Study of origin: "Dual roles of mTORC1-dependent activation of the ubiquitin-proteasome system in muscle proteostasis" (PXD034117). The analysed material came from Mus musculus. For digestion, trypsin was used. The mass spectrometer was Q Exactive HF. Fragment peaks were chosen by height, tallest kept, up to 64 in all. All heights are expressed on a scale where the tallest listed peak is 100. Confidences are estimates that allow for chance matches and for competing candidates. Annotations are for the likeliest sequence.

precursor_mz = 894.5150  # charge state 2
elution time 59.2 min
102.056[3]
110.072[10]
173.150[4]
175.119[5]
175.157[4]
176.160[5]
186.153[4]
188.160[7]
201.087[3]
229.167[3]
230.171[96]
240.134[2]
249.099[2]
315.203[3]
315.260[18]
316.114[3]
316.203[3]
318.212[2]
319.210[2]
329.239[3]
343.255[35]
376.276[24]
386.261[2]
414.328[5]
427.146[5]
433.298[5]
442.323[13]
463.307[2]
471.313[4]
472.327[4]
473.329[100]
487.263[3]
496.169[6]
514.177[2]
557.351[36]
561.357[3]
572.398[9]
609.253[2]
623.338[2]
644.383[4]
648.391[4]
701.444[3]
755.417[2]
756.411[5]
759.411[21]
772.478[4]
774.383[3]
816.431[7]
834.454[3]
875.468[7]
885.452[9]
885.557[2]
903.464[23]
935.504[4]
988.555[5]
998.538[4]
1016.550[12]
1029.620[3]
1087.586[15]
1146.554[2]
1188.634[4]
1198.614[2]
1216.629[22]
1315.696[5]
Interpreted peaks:
ion	m/z
imm E	102.056
AE internal	201.087
intact tag	230.171
a1	315.260
b1	343.255
y1	376.276
a2	414.328
b2	442.323
y2	473.329
b3	557.351
y3	572.398
b4	644.383
y4	701.444
b5	759.411
y5	772.478
b6	816.431
a7	875.468
b7-H2O	885.452
y6	885.557
b7	903.464
a8	988.555
b8-H2O	998.538
b8	1016.550
y8	1029.620
b9	1087.586
a10	1188.634
b10-H2O	1198.614
b10	1216.629
b11	1315.696
Possible peptides:
* [TMT6plex]-LVDSDGSLAEVPK[TMT6plex] | 0.99
Modified residues: a TMT 6/10/11-plex tag on the N-terminus and a TMT 6/10/11-plex tag on K13; Chemical formula: C73[13C]8H136N16[15N]2O26; Calculated monoisotopic mass: 1787.0082 Da; Share of listed intensity explained: 79%; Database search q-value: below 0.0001; From protein: Metalloreductase STEAP3 (Steap3, Q8CI59); Position in protein: 14-26; Order not shown by the fragments: none